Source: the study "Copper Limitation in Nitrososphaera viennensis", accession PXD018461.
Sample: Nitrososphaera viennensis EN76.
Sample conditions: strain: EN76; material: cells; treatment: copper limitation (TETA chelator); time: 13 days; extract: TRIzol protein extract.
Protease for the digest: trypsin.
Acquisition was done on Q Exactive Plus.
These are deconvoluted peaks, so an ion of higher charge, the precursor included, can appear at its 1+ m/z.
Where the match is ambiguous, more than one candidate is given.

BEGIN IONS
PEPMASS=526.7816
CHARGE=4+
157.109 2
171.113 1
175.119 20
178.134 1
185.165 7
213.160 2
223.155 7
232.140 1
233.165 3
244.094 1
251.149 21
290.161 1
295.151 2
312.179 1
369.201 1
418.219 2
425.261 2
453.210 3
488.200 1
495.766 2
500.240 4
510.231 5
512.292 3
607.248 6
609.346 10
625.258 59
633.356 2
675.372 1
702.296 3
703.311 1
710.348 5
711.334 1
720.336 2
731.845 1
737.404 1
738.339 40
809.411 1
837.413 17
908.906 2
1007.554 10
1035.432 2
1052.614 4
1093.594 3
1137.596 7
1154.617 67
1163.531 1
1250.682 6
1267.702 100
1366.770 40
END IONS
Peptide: HLSDGDIVIFNRQPSLHR (prob. 99%)
PTMs: none
Theoretical neutral mass: 2103.0974 Da
Error: -0.0 ppm
Explained intensity: 92%
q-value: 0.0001
Source protein: Multifunctional fusion protein (rpoA, A0A060HJ87)
Position in protein: 466-483
Protein's organism: Nitrososphaera viennensis
Neutral mass: 2103.097 Da
Peak annotations: 157.109 [y1-H2O]; 175.119 [y1]; 185.165 [IV-CO internal]; 213.160 [IV internal]; 223.155 [a2]; 251.149 [b2]; 295.151 [y2-NH3]; 312.179 [y2]; 418.219 [FNR internal]; 425.261 [y3]; 453.210 [b4]; 495.766 [y8-NH3²⁺]; 510.231 [b5]; 512.292 [y4]; 607.248 [b6-H2O]; 609.346 [y5]; 625.258 [b6]; 675.372 [y11-NH3²⁺]; 710.348 [a7]; 720.336 [b7-H2O]; 737.404 [y6]; 738.339 [b7]; 809.411 [a8]; 837.413 [b8]; 1007.554 [y8]; 1137.596 [y9-NH3]; 1154.617 [y9]; 1250.682 [y10-NH3]; 1267.702 [y10]; 1366.770 [y11]